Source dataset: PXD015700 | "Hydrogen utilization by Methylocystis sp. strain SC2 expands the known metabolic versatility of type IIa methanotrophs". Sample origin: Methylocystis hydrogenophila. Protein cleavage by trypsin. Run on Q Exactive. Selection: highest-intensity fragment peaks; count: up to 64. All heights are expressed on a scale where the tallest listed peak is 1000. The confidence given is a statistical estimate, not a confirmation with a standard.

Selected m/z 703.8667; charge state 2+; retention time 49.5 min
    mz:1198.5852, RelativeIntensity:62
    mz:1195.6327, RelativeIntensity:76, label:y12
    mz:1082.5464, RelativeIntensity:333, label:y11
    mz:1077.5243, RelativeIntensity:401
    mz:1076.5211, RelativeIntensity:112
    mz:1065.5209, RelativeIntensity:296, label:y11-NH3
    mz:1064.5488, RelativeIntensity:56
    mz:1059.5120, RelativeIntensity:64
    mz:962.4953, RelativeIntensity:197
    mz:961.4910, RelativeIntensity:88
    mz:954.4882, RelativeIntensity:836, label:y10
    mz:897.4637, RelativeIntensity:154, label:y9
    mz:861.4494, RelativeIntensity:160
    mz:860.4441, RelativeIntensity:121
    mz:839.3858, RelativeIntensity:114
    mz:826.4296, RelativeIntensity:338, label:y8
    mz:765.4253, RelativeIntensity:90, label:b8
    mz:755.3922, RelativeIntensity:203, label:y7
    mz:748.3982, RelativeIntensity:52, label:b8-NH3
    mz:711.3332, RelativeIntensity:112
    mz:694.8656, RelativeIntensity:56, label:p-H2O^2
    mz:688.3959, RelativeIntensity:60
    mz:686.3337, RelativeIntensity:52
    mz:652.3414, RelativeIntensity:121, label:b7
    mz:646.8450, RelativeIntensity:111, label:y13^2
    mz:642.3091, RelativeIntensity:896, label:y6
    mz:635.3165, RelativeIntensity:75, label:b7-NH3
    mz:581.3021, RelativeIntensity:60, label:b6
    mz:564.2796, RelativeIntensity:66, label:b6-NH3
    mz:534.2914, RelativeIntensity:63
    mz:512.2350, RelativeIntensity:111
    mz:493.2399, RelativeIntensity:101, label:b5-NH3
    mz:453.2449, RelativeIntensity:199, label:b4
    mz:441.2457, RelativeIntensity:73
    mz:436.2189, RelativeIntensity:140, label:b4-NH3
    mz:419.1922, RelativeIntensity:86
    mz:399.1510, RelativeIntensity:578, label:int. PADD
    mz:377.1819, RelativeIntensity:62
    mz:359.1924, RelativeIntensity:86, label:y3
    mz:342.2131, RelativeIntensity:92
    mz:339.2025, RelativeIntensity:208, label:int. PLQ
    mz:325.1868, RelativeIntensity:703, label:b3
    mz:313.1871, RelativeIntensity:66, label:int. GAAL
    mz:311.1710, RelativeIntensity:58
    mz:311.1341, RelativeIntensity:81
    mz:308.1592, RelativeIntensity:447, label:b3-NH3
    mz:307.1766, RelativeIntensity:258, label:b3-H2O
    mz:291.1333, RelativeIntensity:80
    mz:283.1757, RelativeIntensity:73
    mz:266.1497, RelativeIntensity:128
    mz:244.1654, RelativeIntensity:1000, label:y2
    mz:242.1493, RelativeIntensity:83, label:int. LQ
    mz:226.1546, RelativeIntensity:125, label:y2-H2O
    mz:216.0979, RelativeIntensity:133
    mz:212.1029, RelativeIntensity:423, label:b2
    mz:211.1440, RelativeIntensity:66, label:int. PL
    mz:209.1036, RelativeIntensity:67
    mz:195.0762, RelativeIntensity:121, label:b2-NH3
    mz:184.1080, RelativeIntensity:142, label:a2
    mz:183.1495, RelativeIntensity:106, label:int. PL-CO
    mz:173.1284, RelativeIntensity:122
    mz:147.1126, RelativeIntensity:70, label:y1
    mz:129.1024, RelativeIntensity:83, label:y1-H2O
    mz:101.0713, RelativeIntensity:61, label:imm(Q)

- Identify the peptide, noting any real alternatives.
  NPLQGAALPADDPK 0.99